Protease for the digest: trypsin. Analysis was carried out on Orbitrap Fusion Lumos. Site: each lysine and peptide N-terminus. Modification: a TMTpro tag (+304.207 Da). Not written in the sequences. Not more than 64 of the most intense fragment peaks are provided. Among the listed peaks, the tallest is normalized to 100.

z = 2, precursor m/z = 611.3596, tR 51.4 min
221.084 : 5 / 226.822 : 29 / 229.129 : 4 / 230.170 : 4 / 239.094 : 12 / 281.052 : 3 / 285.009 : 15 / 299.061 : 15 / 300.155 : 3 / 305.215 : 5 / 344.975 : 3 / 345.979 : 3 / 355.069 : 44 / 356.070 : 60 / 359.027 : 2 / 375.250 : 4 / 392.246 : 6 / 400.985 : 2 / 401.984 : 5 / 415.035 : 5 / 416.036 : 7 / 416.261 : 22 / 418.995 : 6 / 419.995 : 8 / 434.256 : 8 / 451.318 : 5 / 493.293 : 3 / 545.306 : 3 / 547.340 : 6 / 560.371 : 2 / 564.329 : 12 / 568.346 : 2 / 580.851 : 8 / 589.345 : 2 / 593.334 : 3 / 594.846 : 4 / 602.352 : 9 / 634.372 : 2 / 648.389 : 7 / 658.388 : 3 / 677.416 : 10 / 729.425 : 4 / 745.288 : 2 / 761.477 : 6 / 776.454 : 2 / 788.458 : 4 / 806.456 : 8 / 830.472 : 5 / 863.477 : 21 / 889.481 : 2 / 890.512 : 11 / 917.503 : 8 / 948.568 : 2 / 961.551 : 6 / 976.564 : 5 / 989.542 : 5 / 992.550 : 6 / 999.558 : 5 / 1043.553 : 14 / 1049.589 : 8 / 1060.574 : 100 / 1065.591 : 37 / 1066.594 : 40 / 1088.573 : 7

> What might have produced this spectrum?
STALEGIAR
Assignment confidence: 0.99

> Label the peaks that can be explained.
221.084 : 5 unassigned / 226.822 : 29 unassigned / 229.129 : 4 y2-NH3 / 230.170 : 4 unassigned / 239.094 : 12 unassigned / 281.052 : 3 unassigned / 285.009 : 15 unassigned / 299.061 : 15 unassigned / 300.155 : 3 unassigned / 305.215 : 5 tag ion / 344.975 : 3 unassigned / 345.979 : 3 unassigned / 355.069 : 44 unassigned / 356.070 : 60 unassigned / 359.027 : 2 unassigned / 375.250 : 4 unassigned / 392.246 : 6 b1 / 400.985 : 2 unassigned / 401.984 : 5 unassigned / 415.035 : 5 unassigned / 416.036 : 7 unassigned / 416.261 : 22 y4 / 418.995 : 6 unassigned / 419.995 : 8 unassigned / 434.256 : 8 unassigned / 451.318 : 5 unassigned / 493.293 : 3 b2 / 545.306 : 3 y5 / 547.340 : 6 unassigned / 560.371 : 2 unassigned / 564.329 : 12 b3 / 568.346 : 2 unassigned / 580.851 : 8 unassigned / 589.345 : 2 unassigned / 593.334 : 3 unassigned / 594.846 : 4 unassigned / 602.352 : 9 precursor-H2O++ / 634.372 : 2 unassigned / 648.389 : 7 unassigned / 658.388 : 3 y6 / 677.416 : 10 b4 / 729.425 : 4 y7 / 745.288 : 2 unassigned / 761.477 : 6 unassigned / 776.454 : 2 unassigned / 788.458 : 4 unassigned / 806.456 : 8 b5 / 830.472 : 5 y8 / 863.477 : 21 b6 / 889.481 : 2 unassigned / 890.512 : 11 unassigned / 917.503 : 8 unassigned / 948.568 : 2 a7 / 961.551 : 6 unassigned / 976.564 : 5 b7 / 989.542 : 5 unassigned / 992.550 : 6 unassigned / 999.558 : 5 unassigned / 1043.553 : 14 unassigned / 1049.589 : 8 unassigned / 1060.574 : 100 unassigned / 1065.591 : 37 unassigned / 1066.594 : 40 unassigned / 1088.573 : 7 unassigned

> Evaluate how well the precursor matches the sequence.
-0.2 ppm, based on a calculated m/z of 611.3597.

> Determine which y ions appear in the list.
y4, y5, y6, y7 and y8.

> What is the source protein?
ATP synthase subunit c (H, Q6MRR2), residues 63 to 71.